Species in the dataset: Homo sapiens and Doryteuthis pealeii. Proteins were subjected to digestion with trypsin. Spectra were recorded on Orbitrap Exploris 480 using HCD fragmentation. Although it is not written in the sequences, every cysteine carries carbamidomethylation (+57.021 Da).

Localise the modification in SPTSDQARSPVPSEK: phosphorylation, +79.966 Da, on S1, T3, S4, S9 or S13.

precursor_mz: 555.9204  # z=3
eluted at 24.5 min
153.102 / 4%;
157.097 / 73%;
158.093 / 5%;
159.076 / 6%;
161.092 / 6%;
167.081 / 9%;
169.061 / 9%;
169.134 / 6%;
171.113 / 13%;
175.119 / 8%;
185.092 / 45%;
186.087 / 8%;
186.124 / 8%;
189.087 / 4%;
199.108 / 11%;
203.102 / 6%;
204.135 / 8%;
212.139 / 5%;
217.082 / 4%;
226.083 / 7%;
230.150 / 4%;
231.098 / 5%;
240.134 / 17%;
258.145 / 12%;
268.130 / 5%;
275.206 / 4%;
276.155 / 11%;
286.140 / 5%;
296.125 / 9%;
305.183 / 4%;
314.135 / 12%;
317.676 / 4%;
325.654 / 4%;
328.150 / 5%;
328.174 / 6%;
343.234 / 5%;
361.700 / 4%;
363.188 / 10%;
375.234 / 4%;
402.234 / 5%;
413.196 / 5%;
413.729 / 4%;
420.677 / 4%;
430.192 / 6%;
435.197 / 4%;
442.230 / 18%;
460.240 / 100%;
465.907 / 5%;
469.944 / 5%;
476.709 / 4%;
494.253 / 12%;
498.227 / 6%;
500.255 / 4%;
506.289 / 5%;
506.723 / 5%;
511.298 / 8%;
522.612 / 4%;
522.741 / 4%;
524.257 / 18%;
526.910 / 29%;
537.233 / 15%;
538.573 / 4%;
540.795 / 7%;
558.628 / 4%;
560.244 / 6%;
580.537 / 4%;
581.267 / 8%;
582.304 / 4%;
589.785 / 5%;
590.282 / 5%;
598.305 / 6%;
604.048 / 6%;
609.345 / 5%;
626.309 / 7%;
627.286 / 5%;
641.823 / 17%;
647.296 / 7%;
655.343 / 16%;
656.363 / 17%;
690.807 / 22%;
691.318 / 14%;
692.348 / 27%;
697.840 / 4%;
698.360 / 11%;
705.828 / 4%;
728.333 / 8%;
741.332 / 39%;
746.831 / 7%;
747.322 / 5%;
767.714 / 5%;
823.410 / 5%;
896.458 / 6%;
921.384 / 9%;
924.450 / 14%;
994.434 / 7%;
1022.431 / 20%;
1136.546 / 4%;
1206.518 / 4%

The modified residue is S9: SPTSDQARS[Phospho]PVPSEK. The evidence from y_4 at 460.240, y_6 at 656.363 and b_11 at 1206.518 fits S9 and not S13. Putting the modification on S9 matches y_10^2 at 589.785 and y_11^2 at 647.296; putting it on S4 does not. The evidence from b_3 at 286.140, y_11^2 at 647.296 and y_12^2 at 690.807 fits S9 and not T3.

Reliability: near certain
Peaks accounted for: 157.10 = a_2, 161.09 = int. TS-28, 167.08 = b_2-18, 171.11 = int. PT-28, 185.09 = b_2, 189.09 = int. TS, 199.11 = int. PT, 217.08 = int. SE, 258.15 = a_3, 268.13 = b_3-18, 276.16 = y_2, 286.14 = b_3, 296.13 = int. PSE-18, 314.14 = int. PSE, 363.19 = y_3, 413.20 = b_8-18^2, 442.23 = y_4-18, 460.24 = y_4, 526.91 = y_14^3, 540.80 = y_10-98^2, 581.27 = y_10-17^2, 589.79 = y_10^2, 590.28 = y_10^2+i, 598.31 = y_11-98^2, 641.82 = y_12-98^2, 647.30 = y_11^2, 656.36 = y_6, 690.81 = y_12^2, 692.35 = y_13-98^2, 741.33 = y_13^2, 1206.52 = b_11